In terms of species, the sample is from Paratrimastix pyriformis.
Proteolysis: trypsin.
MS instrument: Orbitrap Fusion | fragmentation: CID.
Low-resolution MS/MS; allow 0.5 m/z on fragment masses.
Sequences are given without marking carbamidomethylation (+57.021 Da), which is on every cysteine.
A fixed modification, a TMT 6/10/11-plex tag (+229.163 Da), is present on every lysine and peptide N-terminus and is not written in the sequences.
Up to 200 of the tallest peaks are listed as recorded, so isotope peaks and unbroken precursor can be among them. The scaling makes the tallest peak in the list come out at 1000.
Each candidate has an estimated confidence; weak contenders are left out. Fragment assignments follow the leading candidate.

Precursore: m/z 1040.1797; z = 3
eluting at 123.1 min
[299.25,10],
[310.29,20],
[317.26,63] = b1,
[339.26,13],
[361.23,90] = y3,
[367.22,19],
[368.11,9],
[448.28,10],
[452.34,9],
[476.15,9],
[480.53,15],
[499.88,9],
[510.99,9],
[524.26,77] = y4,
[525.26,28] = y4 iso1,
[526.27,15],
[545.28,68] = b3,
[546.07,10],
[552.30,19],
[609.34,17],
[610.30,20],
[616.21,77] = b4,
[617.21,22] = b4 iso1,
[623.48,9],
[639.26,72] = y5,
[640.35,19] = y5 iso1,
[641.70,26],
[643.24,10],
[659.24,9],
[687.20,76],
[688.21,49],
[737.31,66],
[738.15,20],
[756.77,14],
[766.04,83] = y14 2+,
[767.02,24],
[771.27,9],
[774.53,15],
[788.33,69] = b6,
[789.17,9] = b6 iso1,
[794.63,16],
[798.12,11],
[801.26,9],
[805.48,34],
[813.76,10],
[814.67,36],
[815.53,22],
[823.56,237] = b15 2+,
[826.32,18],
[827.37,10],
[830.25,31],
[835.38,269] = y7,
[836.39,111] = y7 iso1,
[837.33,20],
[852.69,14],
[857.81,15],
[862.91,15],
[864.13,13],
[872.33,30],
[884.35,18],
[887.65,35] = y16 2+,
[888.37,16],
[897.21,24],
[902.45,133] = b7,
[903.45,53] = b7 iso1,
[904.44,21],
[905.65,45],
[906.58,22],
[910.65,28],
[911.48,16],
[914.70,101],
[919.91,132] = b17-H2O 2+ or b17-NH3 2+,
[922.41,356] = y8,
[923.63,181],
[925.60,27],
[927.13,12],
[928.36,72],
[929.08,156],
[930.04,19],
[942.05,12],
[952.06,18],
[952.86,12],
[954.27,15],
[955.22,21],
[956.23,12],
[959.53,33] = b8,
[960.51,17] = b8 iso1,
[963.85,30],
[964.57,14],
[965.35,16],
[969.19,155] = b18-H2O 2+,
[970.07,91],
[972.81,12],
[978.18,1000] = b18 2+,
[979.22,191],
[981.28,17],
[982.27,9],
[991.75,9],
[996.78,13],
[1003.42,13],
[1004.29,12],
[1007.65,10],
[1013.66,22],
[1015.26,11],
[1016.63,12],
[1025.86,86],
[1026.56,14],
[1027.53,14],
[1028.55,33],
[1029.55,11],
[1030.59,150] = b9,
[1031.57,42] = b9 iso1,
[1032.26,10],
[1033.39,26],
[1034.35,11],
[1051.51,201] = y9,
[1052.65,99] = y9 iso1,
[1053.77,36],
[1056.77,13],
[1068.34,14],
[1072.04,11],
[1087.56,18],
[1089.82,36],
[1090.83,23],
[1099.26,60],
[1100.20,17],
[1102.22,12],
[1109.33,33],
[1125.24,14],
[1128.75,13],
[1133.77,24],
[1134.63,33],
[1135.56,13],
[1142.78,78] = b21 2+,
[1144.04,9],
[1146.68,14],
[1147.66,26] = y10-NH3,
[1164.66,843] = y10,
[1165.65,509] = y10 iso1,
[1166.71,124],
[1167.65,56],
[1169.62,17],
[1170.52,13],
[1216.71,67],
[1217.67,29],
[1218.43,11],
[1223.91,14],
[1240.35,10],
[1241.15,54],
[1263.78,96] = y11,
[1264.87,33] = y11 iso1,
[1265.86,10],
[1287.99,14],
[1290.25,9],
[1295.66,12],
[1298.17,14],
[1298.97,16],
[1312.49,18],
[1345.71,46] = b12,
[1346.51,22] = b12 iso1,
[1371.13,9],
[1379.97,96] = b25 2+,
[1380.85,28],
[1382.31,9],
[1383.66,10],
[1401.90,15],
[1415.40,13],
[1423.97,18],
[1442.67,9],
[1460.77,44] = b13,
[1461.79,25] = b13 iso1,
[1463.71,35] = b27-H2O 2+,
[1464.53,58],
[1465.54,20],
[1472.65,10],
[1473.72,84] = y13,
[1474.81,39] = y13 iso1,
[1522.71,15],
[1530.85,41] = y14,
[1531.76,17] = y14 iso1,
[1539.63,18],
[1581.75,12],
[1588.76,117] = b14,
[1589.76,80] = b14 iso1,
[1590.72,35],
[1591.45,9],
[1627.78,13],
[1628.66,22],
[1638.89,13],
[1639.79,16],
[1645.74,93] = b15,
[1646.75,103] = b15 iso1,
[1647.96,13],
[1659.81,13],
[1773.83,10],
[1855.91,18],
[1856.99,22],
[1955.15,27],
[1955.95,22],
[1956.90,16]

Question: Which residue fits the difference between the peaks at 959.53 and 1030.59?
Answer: The residue mass of alanine (A) is 71.04, which matches the gap of 71.06.

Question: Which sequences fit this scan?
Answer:
* SPMAATNGAGEEDQGPLVIESPVDYSVR, probability 0.99

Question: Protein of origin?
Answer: CUB domain-containing protein (PAPYR_7370, A0ABQ8UIV4), residues 983 to 1010.

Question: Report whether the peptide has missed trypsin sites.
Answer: None.

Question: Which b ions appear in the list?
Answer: b1, b3, b4, b6, b7, b8, b9, b12, b13, b14, b15, b18, b21 and b25.

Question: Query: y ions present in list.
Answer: y3, y4, y5, y7, y8, y9, y10, y11, y13, y14 and y16.